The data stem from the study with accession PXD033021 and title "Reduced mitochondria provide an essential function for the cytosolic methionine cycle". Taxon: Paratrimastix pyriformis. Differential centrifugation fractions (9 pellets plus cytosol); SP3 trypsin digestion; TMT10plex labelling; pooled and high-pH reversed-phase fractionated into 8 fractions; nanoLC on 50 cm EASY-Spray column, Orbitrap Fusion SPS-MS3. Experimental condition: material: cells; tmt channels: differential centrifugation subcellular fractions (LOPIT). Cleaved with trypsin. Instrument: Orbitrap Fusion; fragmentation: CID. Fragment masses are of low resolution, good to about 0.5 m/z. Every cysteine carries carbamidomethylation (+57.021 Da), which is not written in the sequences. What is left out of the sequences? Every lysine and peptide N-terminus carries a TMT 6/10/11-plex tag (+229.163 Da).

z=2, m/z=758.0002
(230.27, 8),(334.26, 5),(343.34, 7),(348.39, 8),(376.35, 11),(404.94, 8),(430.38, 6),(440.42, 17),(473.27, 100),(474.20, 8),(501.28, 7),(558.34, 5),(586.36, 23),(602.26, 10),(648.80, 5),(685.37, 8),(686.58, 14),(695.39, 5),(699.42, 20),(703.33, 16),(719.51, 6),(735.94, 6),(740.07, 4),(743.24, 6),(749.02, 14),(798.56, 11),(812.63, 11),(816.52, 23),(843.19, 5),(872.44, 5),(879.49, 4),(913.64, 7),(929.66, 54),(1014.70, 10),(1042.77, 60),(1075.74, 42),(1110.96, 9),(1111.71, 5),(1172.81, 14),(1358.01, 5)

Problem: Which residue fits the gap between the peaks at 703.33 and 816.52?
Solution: Difference 113.19, in line with leucine or isoleucine (L/I) (residue mass 113.08).

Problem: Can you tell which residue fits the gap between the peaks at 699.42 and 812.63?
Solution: Observed difference: 113.21. Matching residue: leucine or isoleucine (L/I). Residue mass: 113.08.

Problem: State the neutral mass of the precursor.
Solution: The neutral mass is 1513.986 Da, from (m/z − 1.00728) × 2.

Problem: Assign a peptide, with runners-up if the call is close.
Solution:
1. ISATTILLPK (confidence 0.99)

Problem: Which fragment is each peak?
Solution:
ion	m/z
b1	343.34
y1	376.35
b2	430.38
y2 or a3	473.27
b3	501.28
y3	586.36
b4	602.26
b5-H2O	685.37
y4	699.42
b5	703.33
p-H2O++	749.02
b6-H2O	798.56
y5	812.63
b6	816.52
y6	913.64
b7	929.66
y7	1014.70
b8	1042.77
a9	1111.71
y9	1172.81

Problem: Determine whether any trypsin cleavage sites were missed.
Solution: Count: 0.